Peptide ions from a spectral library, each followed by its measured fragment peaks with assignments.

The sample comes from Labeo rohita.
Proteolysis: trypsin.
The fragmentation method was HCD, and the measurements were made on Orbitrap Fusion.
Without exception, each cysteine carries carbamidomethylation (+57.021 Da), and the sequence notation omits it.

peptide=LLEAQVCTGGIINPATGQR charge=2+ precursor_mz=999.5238
101.070 5 imm Q
108.205 4
116.606 4
120.080 12
122.769 4
127.086 8
142.636 5
144.598 5
147.110 6
148.905 5
159.091 7
171.075 18
173.475 100
175.118 20 y1
177.101 13
184.111 5
199.179 18 a2
200.102 9
200.139 6
214.118 19
227.174 19 b2
243.133 11
248.156 12
298.138 7
313.184 15
316.151 12
329.144 12 int(EAQ)
385.253 24
398.206 7
427.252 10 b4
461.241 9 y4
474.253 57
529.255 17
555.317 11 b5
589.277 23
612.314 8 y6-NH3
628.336 11
629.330 51 y6
654.377 11 b6
705.315 10
710.305 9
743.375 37 y7
744.368 14
789.383 7
830.426 8
856.457 27 y8
917.447 14
956.409 8
990.960 11
1026.556 14 y10
1083.573 34 y11
1142.552 10
1143.521 9
1159.542 42
1178.576 9
1184.628 24 y12
1258.609 21
1259.630 12
1344.653 66 y13
1371.681 24
1372.703 16
1443.725 25 y14
1686.798 9
Certainty: 0.99

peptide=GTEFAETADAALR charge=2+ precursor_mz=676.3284
102.054 14 imm E
110.070 17
120.080 43 imm F
129.101 35
130.085 15
136.074 38
141.065 9 b2-H2O
147.111 35
159.076 8 b2
173.470 100
175.118 21 y1
187.143 19
199.179 23
201.121 15
202.081 7
215.137 13
221.127 9
227.174 12
229.118 8
235.106 8
246.179 14
260.101 14
270.107 21 b3-H2O
288.116 13 b3
288.202 12 y2
342.200 36
376.191 7
430.274 13 y4
448.739 12
473.234 9
486.746 16
521.224 7
545.302 11 y5
562.798 9
592.338 11
616.336 19 y6
623.349 8
654.316 8
657.823 8
668.305 8
672.386 15
673.381 7
679.372 13
717.383 26 y7
751.311 8
759.417 25
846.426 43 y8
850.374 13
869.502 11
875.411 8
877.417 13
879.417 14
896.472 18
906.433 8
917.460 45 y9
949.442 10
972.479 33
978.491 8
992.489 16
1064.526 20 y10
1065.545 11
1105.568 12
1124.580 16
1135.539 11
Certainty: 0.99

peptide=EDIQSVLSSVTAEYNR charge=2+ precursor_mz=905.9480
120.080 12
132.937 6
136.075 8 imm Y
144.094 5
147.405 5
173.469 100
175.117 7 y1
211.301 6
245.075 11 b2
340.145 7 b3-H2O
442.260 7
654.310 8 b6-H2O
710.954 7
753.350 9 y6
939.449 12 y8
1026.476 38 y9
1139.560 45 y10
1238.632 11 y11
1325.660 9 y12
1326.664 9 y12 isotope
Certainty: 0.99